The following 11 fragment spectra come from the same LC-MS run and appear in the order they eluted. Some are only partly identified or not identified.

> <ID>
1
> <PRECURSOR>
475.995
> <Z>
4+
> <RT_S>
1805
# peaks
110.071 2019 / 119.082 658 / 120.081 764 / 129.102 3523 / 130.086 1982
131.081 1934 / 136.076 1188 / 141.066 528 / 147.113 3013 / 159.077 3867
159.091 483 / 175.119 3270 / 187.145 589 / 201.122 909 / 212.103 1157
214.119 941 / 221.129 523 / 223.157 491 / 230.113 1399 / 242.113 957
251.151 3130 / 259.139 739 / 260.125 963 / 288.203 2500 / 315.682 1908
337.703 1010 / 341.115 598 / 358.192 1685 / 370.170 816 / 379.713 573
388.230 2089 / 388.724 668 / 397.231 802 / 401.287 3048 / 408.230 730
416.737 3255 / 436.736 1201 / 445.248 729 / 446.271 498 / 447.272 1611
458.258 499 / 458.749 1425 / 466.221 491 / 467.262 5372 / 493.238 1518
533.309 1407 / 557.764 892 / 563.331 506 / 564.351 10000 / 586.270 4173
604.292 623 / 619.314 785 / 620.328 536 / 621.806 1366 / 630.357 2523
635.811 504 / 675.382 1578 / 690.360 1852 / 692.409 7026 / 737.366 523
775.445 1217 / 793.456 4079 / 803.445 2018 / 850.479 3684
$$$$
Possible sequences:
1. RVRLDDDDEGVPSSALR isolated at M+1 [0.99]
Measured neutral mass: 1899.951 Da (M+1 peak)
Labelled peaks: 120.081 = b(2)-NH3^2+, 175.119 = y(1), 288.203 = y(2), 315.682 = y(6)^2+, 446.271 = y(4), 493.238 = b(8)^2+, 533.309 = y(5), 557.764 = b(9)^2+, 586.270 = b(10)^2+, 630.357 = y(6), 635.811 = b(11)^2+

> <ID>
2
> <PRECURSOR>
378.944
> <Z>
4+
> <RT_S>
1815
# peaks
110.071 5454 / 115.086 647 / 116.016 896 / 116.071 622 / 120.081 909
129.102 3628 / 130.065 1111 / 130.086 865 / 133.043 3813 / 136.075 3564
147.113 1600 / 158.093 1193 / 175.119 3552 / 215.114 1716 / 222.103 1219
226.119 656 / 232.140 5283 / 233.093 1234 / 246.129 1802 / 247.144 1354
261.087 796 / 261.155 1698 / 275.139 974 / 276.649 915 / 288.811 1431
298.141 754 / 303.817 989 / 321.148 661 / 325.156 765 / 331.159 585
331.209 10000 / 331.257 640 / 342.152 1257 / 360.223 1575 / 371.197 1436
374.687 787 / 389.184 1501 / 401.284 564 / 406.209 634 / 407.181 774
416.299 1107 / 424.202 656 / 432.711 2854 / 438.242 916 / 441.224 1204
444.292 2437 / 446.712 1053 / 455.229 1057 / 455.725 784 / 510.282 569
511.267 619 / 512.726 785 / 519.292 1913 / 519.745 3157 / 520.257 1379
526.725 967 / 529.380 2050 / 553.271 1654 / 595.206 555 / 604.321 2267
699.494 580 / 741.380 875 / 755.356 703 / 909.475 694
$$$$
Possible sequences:
1. KYNPT[Dehydrated]WHC[Carbamidomethyl]IVGR [0.80]
Measured neutral mass: 1511.747 Da
Labelled peaks: 110.071 = imm. H, 133.043 = imm. C(cam), 136.075 = imm. Y, 158.093 = y(1)-NH3, 175.119 = y(1), 215.114 = y(2)-NH3, 232.140 = y(2), 275.139 = b(2)-NH3, 303.817 = b(7)^3+, 331.209 = y(3), 371.197 = y(6)^2+, 374.687 = precursor-NH3^4+, 389.184 = b(3)-NH3, 406.209 = b(3), 407.181 = internal T[Dehydrated]WH, 444.292 = y(4), 446.712 = b(7)-NH3^2+, 455.725 = y(7)-NH3^2+, 526.725 = b(8)-NH3^2+, 604.321 = y(5), 741.380 = y(6), 755.356 = b(6)-NH3

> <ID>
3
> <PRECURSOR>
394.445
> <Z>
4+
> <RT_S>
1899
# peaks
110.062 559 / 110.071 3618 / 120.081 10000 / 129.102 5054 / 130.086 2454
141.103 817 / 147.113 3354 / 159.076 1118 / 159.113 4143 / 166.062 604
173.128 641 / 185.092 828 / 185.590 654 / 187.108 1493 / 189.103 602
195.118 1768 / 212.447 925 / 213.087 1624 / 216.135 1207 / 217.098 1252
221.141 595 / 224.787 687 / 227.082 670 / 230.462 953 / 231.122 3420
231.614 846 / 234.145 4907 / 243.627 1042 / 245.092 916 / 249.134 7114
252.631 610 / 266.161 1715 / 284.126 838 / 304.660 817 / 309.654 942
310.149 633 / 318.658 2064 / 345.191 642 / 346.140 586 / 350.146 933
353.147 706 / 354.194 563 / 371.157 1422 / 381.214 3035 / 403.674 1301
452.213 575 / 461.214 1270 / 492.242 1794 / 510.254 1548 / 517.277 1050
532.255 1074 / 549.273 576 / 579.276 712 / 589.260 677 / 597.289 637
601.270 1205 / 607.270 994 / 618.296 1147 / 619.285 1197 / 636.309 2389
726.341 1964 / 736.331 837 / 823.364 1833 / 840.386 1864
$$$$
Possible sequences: unknown
Measured neutral mass: 1573.751 Da

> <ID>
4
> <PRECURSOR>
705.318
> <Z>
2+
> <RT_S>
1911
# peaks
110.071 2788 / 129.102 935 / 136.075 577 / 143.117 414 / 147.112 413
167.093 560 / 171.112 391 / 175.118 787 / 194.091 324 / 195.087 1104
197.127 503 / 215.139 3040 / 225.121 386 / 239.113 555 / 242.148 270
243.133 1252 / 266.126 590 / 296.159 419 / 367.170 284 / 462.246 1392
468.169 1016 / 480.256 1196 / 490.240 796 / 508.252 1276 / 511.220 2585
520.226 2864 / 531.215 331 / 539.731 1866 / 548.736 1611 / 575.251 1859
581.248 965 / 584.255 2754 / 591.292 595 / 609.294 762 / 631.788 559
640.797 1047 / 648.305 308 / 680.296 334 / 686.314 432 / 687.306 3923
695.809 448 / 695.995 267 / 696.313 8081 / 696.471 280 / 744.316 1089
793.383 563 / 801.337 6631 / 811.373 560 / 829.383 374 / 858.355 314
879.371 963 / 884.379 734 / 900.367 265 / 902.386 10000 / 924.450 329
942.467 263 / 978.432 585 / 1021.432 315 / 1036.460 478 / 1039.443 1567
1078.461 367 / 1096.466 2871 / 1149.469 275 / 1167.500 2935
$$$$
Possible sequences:
1. ELAGHTGYLSCCR [0.99]
Measured neutral mass: 1408.621 Da
Labelled peaks: 110.071 = imm. H, 136.075 = imm. Y, 167.093 = internal GH-CO, 175.118 = y(1), 195.087 = internal GH, 215.139 = a(2), 225.121 = b(2)-H2O, 239.113 = internal HT, 242.148 = internal LAG, 243.133 = b(2), 266.126 = internal AGH, 296.159 = b(3)-H2O, 367.170 = internal AGHT, 468.169 = y(4), 480.256 = a(5), 490.240 = b(5)-H2O, 508.252 = b(5), 511.220 = y(9)-H2O^2+, 520.226 = y(9)^2+, 539.731 = y(10)-H2O^2+, 548.736 = y(10)^2+, 575.251 = y(11)-H2O^2+, 581.248 = y(5), 584.255 = y(11)^2+, 591.292 = b(6)-H2O, 609.294 = b(6), 631.788 = y(12)-H2O^2+, 640.797 = y(12)^2+, 648.305 = b(7)-H2O, 696.313 = precursor-H2O^2+, 744.316 = y(6), 801.337 = y(7), 811.373 = b(8)-H2O, 829.383 = b(8), 884.379 = y(8)-H2O, 902.386 = y(8), 924.450 = b(9)-H2O, 942.467 = b(9), 1021.432 = y(9)-H2O, 1039.443 = y(9), 1078.461 = y(10)-H2O, 1096.466 = y(10), 1167.500 = y(11)

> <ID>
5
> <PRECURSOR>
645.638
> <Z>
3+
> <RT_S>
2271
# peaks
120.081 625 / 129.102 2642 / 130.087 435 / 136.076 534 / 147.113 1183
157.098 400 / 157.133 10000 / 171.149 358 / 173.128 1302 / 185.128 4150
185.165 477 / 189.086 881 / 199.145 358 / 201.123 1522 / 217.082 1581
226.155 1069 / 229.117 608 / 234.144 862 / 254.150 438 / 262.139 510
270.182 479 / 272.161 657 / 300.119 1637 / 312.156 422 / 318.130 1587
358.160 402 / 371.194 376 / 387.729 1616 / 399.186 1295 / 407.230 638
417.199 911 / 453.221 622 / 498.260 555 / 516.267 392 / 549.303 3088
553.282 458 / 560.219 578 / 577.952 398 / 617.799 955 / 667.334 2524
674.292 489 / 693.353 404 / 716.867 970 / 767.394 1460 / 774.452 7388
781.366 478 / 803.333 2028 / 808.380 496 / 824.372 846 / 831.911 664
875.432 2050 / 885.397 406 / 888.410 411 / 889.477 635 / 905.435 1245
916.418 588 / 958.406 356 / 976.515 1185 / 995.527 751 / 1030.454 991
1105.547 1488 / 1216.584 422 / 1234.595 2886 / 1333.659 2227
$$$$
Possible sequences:
1. DCDRAIEINPDSAQPYK [0.90]
Measured neutral mass: 1933.892 Da
Labelled peaks: 129.102 = y(1)-H2O, 130.087 = y(1)-NH3, 136.076 = imm. Y, 147.113 = y(1), 407.230 = y(3), 453.221 = y(8)^2+, 674.292 = b(6), 693.353 = y(6), 803.333 = b(7), 808.380 = y(7), 888.410 = y(8)-NH3, 905.435 = y(8), 916.418 = b(8), 1030.454 = b(9)

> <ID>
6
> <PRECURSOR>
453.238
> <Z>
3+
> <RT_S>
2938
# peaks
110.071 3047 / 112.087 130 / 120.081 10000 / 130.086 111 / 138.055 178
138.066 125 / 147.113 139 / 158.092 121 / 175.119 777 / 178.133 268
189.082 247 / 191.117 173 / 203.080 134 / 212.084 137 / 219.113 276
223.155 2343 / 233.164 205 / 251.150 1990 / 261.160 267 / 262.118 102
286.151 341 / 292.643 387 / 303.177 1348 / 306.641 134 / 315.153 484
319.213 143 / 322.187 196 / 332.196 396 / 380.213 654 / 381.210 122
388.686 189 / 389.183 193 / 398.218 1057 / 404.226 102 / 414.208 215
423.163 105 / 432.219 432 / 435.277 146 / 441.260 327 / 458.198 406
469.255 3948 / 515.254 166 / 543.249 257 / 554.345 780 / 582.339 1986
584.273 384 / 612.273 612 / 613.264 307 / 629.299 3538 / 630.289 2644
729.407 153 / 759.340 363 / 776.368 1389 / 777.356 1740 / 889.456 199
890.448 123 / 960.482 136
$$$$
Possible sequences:
1. HIFALFNT[Dehydrated]EQR [0.90]
Measured neutral mass: 1356.692 Da
Labelled peaks: 110.071 = imm. H, 112.087 = imm. R-NH3, 120.081 = imm. F, 158.092 = y(1)-NH3, 175.119 = y(1), 191.117 = internal FA-CO, 219.113 = internal FA, 223.155 = a(2), 233.164 = internal IF-CO, 251.150 = b(2), 261.160 = internal IF, 262.118 = internal FN, 286.151 = y(2)-NH3, 303.177 = y(2), 306.641 = y(5)-NH3^2+, 315.153 = y(5)^2+, 332.196 = internal IFA, 388.686 = y(6)^2+, 398.218 = b(3), 414.208 = y(3)-H2O, 432.219 = y(3), 441.260 = a(4), 469.255 = b(4), 515.254 = y(4), 554.345 = a(5), 582.339 = b(5), 612.273 = y(5)-NH3, 629.299 = y(5), 729.407 = b(6), 759.340 = y(6)-NH3, 776.368 = y(6), 889.456 = y(7), 960.482 = y(8)

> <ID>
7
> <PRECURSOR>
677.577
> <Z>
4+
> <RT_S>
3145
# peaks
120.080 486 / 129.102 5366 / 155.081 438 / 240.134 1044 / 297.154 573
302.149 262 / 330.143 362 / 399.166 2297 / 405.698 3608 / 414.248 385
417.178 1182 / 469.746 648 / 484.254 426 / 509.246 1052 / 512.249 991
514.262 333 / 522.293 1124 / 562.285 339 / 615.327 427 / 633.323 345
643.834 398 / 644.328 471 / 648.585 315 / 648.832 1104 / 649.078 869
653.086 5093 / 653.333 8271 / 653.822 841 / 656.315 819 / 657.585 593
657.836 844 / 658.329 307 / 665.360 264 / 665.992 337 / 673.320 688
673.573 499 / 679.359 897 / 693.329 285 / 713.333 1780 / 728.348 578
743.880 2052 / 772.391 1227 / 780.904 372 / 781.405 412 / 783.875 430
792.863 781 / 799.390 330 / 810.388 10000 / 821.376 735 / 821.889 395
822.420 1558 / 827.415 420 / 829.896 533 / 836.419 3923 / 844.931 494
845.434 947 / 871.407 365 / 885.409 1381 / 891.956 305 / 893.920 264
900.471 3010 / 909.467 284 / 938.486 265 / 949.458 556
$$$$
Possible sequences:
1. GRGLSLSRFS[Phospho]WGAEGQKPGFGYGGR [0.55]
2. GRGLS[Phospho]LSRFSWGAEGQKPGFGYGGR [0.25]
3. GRGLSLS[Phospho]RFSWGAEGQKPGFGYGGR [0.15]
Localization is not certain.
Measured neutral mass: 2706.279 Da
Labelled peaks for the first candidate: 120.080 = imm. F, 155.081 = internal PG, 302.149 = internal PGF, 405.698 = y(8)^2+, 414.248 = b(8)^2+, 469.746 = y(9)^2+, 509.246 = y(5), 522.293 = b(10)-H3PO4^2+, 562.285 = y(11)^2+, 615.327 = b(11)-H3PO4^2+, 653.086 = precursor-H3PO4^4+, 653.333 = precursor-H3PO4^4+ M+1, 656.315 = y(6), 673.320 = precursor-NH3^4+, 673.573 = precursor-NH3^4+ M+1, 679.359 = b(13)-H3PO4^2+, 713.333 = y(7), 728.348 = b(13)^2+, 743.880 = b(14)-H3PO4^2+, 772.391 = b(15)-H3PO4^2+, 783.875 = y(15)^2+, 792.863 = b(14)^2+, 810.388 = y(8), 821.376 = b(15)^2+, 836.419 = b(16)-H3PO4^2+, 885.409 = b(16)^2+, 900.471 = b(17)-H3PO4^2+, 938.486 = y(9), 949.458 = b(17)^2+

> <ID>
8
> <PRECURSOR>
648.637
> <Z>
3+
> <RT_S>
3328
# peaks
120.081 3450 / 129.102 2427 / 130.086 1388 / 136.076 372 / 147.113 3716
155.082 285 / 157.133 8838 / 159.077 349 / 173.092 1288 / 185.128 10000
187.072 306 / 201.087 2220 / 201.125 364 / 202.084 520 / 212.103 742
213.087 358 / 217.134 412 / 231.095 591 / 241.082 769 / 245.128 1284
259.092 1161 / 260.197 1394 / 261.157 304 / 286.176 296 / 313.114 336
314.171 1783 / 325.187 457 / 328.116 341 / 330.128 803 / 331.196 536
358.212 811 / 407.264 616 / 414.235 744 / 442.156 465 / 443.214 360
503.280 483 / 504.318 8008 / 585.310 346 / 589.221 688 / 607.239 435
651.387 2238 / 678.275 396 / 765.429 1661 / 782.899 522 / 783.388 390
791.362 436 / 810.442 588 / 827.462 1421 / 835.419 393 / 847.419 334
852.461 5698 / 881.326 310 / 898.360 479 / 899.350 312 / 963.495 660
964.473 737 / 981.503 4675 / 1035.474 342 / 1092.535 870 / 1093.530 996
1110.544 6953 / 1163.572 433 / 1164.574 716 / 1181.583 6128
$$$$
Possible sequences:
1. DATN[Ammonia-loss]VGDEGGFAPNILENK [0.35]
Measured neutral mass: 1942.889 Da
Labelled peaks: 120.081 = imm. F, 129.102 = y(1)-H2O, 130.086 = y(1)-NH3, 147.113 = y(1), 159.077 = a(2), 187.072 = b(2), 261.157 = y(2), 414.235 = y(7)^2+, 503.280 = y(4), 810.442 = y(7)-NH3, 827.462 = y(7), 881.326 = b(10)-H2O, 899.350 = b(10)

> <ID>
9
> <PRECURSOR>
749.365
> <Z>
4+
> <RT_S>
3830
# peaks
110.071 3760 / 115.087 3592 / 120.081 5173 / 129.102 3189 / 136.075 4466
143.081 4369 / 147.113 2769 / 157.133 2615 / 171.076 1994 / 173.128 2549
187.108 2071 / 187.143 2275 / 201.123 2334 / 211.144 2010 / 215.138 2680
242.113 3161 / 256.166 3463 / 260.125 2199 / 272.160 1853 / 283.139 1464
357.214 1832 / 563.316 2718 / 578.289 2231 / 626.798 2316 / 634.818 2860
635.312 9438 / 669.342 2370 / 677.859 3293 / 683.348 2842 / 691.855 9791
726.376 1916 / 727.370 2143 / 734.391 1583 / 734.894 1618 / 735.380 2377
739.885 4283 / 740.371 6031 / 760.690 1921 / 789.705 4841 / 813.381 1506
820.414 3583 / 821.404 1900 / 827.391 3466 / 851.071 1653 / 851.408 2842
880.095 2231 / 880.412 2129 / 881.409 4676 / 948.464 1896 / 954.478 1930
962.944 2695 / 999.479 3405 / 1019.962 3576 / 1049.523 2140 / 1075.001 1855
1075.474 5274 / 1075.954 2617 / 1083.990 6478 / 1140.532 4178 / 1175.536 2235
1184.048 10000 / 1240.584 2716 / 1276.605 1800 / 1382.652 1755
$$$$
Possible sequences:
1. AALTSALSIQNYHLECTETQAWMREK [0.99]
Measured neutral mass: 2993.431 Da
Labelled peaks: 110.071 = imm. H, 115.087 = a(2), 129.102 = y(1)-H2O, 136.075 = imm. Y, 143.081 = b(2), 147.113 = y(1), 173.128 = internal LS-CO, 187.143 = internal LT-CO, 201.123 = internal LS, 215.138 = internal LT, 242.113 = internal TSA-H2O, 256.166 = b(3), 260.125 = internal TSA, 272.160 = internal SAL, 357.214 = b(4), 760.690 = y(18)^3+, 789.705 = y(19)^3+, 820.414 = y(6), 827.391 = y(20)^3+, 851.071 = y(21)^3+, 851.408 = y(21)^3+ M+1, 880.095 = y(22)^3+, 881.409 = y(14)^2+, 948.464 = y(7), 962.944 = y(15)^2+, 1019.962 = y(16)^2+, 1049.523 = y(8), 1075.474 = y(17)-NH3^2+, 1083.990 = y(17)^2+, 1140.532 = y(18)^2+, 1175.536 = y(19)-NH3^2+, 1184.048 = y(19)^2+, 1240.584 = y(20)^2+

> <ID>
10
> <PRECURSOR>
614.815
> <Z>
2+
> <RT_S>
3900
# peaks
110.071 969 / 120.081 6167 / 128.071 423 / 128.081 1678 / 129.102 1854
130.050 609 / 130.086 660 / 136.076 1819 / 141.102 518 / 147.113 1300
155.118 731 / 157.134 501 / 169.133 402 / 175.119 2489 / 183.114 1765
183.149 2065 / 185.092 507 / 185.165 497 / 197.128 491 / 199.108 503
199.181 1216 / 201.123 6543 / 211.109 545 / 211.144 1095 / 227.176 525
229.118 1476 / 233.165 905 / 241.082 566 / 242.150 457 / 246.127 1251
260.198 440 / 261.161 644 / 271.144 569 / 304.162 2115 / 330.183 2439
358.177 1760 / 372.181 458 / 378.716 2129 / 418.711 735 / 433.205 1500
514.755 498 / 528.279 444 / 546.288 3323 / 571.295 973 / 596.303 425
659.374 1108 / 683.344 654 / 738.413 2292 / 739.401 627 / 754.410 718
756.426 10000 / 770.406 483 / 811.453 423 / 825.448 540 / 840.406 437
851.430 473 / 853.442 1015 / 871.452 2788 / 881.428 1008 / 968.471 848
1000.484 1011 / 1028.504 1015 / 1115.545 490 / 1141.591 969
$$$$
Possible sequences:
1. D[Dehydrated]LFDPIIEER [0.70]
2. DLFD[Dehydrated]PIIEER [0.10]
Localization is not certain.
Measured neutral mass: 1227.615 Da
Labelled peaks for the first candidate: 120.081 = imm. F, 175.119 = y(1), 183.114 = a(2), 183.149 = internal PI-CO, 199.181 = internal II-CO, 211.109 = b(2), 211.144 = internal PI, 227.176 = internal II, 233.165 = internal LF-CO, 261.161 = internal LF, 304.162 = y(2), 330.183 = a(3), 358.177 = b(3), 378.716 = y(6)^2+, 433.205 = y(3), 528.279 = y(4)-H2O, 546.288 = y(4), 659.374 = y(5), 683.344 = b(6), 738.413 = y(6)-H2O, 739.401 = y(6)-NH3, 756.426 = y(6), 853.442 = y(7)-H2O, 871.452 = y(7)

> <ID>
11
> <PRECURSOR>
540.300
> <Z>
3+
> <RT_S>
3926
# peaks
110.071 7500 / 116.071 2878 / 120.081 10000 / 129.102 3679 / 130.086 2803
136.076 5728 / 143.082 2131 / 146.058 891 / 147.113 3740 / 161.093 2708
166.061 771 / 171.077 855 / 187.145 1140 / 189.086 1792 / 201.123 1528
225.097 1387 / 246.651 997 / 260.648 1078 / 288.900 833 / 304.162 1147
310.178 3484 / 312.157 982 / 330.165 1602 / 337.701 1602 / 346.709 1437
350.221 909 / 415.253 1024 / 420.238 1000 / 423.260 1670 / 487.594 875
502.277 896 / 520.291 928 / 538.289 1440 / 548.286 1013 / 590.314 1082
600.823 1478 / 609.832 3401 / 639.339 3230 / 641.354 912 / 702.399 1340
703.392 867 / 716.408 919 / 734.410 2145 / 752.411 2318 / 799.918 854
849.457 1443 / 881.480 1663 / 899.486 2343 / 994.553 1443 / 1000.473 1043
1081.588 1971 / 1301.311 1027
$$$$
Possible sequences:
1. STLVHS[Dehydrated]LFLTDLYK [0.80]
Measured neutral mass: 1617.878 Da
Labelled peaks: 110.071 = imm. H, 120.081 = imm. F, 129.102 = y(1)-H2O, 130.086 = y(1)-NH3, 136.076 = imm. Y, 147.113 = y(1), 161.093 = a(2), 171.077 = b(2)-H2O, 189.086 = b(2), 260.648 = b(5)-H2O^2+, 304.162 = b(6)^2+, 310.178 = y(2), 312.157 = internal LTD-H2O, 330.165 = internal LTD, 350.221 = internal LVH, 423.260 = y(3), 520.291 = b(5)-H2O, 538.289 = b(5), 600.823 = y(10)-H2O^2+, 609.832 = y(10)^2+, 639.339 = y(5), 702.399 = b(7)-H2O, 734.410 = y(6)-H2O, 752.411 = y(6), 849.457 = b(8)-H2O, 881.480 = y(7)-H2O, 899.486 = y(7), 994.553 = y(8)-H2O, 1081.588 = b(10)

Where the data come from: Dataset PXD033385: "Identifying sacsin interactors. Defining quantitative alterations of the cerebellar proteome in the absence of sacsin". The study covers Homo sapiens and Mus musculus. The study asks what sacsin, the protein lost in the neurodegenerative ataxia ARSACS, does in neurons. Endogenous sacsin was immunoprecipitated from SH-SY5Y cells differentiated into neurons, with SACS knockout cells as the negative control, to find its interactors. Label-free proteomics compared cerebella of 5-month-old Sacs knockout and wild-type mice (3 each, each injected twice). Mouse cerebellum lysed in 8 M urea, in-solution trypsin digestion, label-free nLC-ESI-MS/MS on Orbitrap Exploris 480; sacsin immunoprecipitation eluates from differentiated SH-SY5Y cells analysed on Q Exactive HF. The sample: strain: C57BL/6; material: cerebellum; genotype: wild type; extract: whole tissue lysate (8 M urea); method: Orbitrap Exploris 480. Digestion: trypsin. Method used for fragmentation: HCD.